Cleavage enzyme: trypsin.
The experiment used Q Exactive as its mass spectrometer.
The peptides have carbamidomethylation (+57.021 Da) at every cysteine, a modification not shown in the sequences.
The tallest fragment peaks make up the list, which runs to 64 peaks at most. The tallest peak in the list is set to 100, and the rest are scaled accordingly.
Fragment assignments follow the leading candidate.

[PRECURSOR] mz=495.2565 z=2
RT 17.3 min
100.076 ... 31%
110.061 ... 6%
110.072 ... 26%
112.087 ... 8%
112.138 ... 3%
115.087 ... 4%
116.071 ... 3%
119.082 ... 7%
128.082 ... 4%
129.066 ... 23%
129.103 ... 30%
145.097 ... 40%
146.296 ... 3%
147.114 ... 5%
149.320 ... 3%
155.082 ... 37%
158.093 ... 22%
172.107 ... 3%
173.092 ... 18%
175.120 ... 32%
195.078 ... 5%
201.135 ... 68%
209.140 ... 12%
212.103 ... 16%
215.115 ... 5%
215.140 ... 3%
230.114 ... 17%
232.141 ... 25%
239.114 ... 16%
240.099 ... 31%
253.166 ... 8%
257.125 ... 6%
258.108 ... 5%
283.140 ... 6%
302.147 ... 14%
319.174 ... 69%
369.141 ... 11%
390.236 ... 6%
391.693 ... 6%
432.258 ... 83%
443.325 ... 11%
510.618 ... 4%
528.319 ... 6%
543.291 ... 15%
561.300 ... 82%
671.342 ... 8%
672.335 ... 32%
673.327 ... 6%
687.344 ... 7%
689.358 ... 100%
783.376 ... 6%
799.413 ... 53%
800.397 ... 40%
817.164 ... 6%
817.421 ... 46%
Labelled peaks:
- 175.120: y1 +R
- 232.141: y2 +G
- 319.174: y3 +S
- 432.258: y4 +L
- 561.300: y5 +E
- 689.358: y6 +Q
- 817.421: y7 +Q
- 173.092: b2 +AT
- 671.342: b6
- 158.093: y1-NH3
- 215.115: y2-NH3
- 302.147: y3-NH3
- 543.291: y5-H2O
- 672.335: y6-NH3
- 799.413: y7-H2O
- 800.397: y7-NH3
- 155.082: b2-H2O
- 283.140: b3-H2O
- 145.097: a2
- 212.103: int(TQ-H2O)
- 230.114: int(TQ)
- 240.099: int(QE-H2O)
- 257.125: int(QQ)
- 258.108: int(QE)
- 112.087: imm(R-NH3)
Peptide matches:
  ATQQELSGR (99%)
Modified residues: none; Precursor mass error: +4.7 ppm; Matched intensity: 71%; Bond coverage: 7 of 8; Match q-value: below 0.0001; From protein: Flagellar protein FliL (fliL, Q56333); Location: 115-123; Precursor neutral mass: 988.498 Da